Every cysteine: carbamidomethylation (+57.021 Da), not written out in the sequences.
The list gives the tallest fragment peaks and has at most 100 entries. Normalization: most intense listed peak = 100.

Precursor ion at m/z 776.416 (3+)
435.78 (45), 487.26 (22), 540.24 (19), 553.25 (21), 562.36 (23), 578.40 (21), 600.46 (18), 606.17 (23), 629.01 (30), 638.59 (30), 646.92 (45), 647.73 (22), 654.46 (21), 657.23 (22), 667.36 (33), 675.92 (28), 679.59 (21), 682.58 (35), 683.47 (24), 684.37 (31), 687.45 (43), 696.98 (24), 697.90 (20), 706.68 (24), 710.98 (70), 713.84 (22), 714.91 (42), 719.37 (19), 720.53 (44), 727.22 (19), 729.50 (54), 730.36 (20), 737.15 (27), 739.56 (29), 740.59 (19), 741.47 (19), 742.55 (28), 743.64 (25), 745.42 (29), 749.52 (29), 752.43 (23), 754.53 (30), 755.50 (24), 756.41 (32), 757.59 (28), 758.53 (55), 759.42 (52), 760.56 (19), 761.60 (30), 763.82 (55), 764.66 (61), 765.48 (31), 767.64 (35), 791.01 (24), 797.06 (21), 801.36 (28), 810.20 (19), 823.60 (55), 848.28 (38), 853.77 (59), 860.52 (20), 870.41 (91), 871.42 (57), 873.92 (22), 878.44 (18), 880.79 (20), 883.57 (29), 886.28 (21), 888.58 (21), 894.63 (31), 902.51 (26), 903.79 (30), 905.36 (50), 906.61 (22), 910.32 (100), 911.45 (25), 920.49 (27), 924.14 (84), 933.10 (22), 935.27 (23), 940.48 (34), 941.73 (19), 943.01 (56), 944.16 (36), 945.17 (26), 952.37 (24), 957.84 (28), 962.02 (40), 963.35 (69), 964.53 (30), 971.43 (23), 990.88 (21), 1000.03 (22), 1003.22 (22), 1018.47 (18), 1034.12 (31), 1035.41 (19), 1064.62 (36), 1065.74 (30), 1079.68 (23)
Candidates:
1) VDLLVFNPPYVVTPPEEVGSR	probable, 90%
Intensity explained: 13% | Bond coverage: 5 of 20 | Measured neutral mass: 2326.226 Da | Order not shown by the fragments: V1-V5, P8-V12, P14-R21
Interpreted peaks: b5 at 540.24, b6 at 687.45, b13 2+ at 729.50, y14 2+ at 763.82, b7 at 801.36, y8 at 870.41, y8 iso1 at 871.42, y16 2+ at 894.63, y9 at 971.43

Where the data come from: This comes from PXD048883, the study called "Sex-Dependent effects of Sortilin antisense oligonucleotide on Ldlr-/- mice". Material from Mus musculus was analysed. Sample details: material: aortic arch; genotype: Ldlr knockout; medium: high-fat diet; time: 15 weeks of treatment; treatment: control antisense oligonucleotide (ASO-CT). The digestion used trypsin. Which instrument and fragmentation? Orbitrap Fusion Lumos and CID. MS2 resolution: low (0.5 m/z tolerance).